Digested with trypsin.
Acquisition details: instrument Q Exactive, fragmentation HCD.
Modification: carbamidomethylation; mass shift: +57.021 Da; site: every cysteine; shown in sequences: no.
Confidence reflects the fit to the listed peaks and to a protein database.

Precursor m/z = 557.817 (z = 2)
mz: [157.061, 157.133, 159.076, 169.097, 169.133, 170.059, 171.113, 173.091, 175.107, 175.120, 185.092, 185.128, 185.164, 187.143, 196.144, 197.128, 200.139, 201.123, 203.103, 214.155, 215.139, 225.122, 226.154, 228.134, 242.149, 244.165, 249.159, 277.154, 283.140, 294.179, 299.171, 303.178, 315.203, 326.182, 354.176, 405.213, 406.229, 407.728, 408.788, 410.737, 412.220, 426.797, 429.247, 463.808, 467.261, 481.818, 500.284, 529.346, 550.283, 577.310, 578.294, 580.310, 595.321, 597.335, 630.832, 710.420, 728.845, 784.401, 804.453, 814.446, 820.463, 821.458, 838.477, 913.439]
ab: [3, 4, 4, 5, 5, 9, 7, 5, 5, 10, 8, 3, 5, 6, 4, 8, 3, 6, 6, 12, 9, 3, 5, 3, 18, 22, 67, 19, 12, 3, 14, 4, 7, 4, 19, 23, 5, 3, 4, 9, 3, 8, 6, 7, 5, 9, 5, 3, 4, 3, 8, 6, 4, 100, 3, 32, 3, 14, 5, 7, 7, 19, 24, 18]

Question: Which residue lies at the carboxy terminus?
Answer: Lysine, i.e. K.

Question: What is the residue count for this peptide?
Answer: Residues: 10.

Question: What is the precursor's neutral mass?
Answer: M = (m/z − 1.00728) × 2 = 1113.619 Da.

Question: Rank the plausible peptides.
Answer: YLQLPANAPK
Estimated confidence: 0.99

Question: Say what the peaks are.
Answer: 169.097 [int. PA]; 214.155 [int. LQ-CO]; 226.154 [y2-H2O]; 242.149 [int. LQ]; 244.165 [y2]; 249.159 [a2]; 277.154 [b2]; 283.140 [int. PAN]; 299.171 [y6^2+]; 315.203 [y3]; 354.176 [int. PANA]; 405.213 [b3]; 412.220 [y4-NH3]; 429.247 [y4]; 500.284 [y5]; 580.310 [y6-NH3]; 597.335 [y6]; 710.420 [y7]; 821.458 [y8-NH3]; 838.477 [y8]

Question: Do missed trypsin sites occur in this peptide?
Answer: No.

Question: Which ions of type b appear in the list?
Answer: b2 and b3.

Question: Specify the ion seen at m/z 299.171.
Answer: m/z 299.171 corresponds to y6^2+, i.e. the last 6 residues (PANAPK), charge 2+.

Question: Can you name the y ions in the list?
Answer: y2, y3, y4, y5, y6, y7 and y8.